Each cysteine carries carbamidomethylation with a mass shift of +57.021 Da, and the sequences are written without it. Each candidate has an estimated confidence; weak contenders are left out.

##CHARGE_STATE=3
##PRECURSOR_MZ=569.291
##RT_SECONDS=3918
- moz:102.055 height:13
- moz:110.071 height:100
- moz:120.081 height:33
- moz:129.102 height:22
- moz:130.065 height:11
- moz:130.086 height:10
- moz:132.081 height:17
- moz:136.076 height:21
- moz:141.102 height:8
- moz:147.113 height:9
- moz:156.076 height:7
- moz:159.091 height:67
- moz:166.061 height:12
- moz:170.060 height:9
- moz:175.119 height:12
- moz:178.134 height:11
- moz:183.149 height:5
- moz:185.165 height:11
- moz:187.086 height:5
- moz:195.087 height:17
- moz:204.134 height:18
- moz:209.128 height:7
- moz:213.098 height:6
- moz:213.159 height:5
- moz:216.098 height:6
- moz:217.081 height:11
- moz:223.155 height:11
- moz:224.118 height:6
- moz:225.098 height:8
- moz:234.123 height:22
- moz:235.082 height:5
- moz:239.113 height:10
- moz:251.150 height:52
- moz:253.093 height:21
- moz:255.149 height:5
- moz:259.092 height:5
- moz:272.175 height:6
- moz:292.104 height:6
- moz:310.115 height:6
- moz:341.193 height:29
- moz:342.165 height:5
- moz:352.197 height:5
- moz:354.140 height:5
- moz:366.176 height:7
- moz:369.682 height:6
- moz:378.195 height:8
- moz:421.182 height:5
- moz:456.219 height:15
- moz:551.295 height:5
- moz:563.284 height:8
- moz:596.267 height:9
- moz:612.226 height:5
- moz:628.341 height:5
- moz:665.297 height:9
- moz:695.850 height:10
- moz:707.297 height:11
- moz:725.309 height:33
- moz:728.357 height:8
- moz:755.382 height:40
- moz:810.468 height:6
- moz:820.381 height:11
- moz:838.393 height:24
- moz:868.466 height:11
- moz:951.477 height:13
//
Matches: {"LHTDEELLWLDHGK": "99%"}
Mods: none
Molecular formula: C77H116N20O24
Monoisotopic mass: 1704.8471 Da
Share of listed intensity explained: 69%
Backbone bonds with an ion: 10 of 13
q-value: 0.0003
Protein match: BMA-TLN-1, isoform a (bma-tln-1, A0A0J9Y905)
Observed mass: 1704.851 Da
Order not fixed by the main ion series: L1-H2, D4-E5, W9-L10
Annotated peaks:
imm. E: 102.055
imm. H: 110.071
y1-H2O: 129.102
y1-NH3: 130.086
y1: 147.113
imm. W: 159.091
int. HG: 195.087
y2: 204.134
int. TD: 217.081
a2: 223.155
int. DH-CO: 225.098
int. HT: 239.113
b2: 251.150
int. DH: 253.093
int. EE: 259.092
int. DHG: 310.115
y3: 341.193
b3: 352.197
int. HTD: 354.140
int. LDH: 366.176
y6-NH3^2: 369.682
y6^2: 378.195
y4: 456.219
y5-H2O: 551.295
precursor-H2O^3: 563.284
b5: 596.267
b6-H2O: 707.297
b6: 725.309
y12^2: 728.357
y6: 755.382
b7-H2O: 820.381
b7: 838.393
y7: 868.466
b8: 951.477

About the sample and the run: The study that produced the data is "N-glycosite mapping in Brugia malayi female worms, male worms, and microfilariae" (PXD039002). Organism of origin: Brugia malayi. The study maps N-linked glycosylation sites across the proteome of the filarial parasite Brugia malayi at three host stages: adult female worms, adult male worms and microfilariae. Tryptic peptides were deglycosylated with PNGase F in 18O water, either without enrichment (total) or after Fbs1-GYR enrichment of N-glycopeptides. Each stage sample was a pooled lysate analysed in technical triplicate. The sample: material: microfilariae; time: microfilariae; treatment: PNGase F deglycosylation in 18O water; extract: total tryptic peptides (no enrichment). Peptides were produced with trypsin as the protease. How were the spectra acquired? On Q Exactive, using HCD.